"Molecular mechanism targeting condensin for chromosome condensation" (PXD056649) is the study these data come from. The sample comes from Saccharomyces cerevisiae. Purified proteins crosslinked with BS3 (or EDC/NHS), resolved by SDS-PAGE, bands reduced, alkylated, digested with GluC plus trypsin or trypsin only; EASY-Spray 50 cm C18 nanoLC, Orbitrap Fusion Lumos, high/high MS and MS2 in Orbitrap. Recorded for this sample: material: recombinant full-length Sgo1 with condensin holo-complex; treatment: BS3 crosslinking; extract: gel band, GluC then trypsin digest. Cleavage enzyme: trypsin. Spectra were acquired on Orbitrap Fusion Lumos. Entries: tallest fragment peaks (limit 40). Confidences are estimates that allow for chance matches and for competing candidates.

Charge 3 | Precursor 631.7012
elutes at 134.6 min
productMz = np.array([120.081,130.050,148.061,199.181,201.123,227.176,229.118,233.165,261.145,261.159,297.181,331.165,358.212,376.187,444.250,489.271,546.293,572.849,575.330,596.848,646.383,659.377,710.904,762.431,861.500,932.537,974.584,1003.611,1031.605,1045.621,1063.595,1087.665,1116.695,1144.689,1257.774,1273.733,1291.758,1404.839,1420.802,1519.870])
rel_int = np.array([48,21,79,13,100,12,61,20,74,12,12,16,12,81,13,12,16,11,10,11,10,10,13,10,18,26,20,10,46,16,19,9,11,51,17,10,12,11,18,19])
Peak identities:
148.06: y1
261.15: y2
1404.84: y12
229.12: b2
376.19: b3
489.27: b4
546.29: b5
659.38: b6
1063.60: b9
1273.73: b11
1420.80: b12
710.90: b12 2+
1519.87: b13
130.05: y1-H2O
201.12: a2
199.18: int LL-CO
227.18: int LL
233.17: int LF-CO
261.16: int LF
358.21: int PLF
120.08: imm. F
Plausible peptides:
#1 DLFIGLFTRPLFVLLE 99%
Mods: none
Elemental formula: C94H145N19O22
Mass error: +0.3 ppm
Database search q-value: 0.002
Protein: Condensin complex subunit 1 (YCS4, Q06156)
Organism: Saccharomyces cerevisiae
Measured neutral mass: 1892.082 Da
Peptide ends: one end was not made by the enzyme
Residues whose order the peaks leave open: D1-L2, F7-R9, P10-L11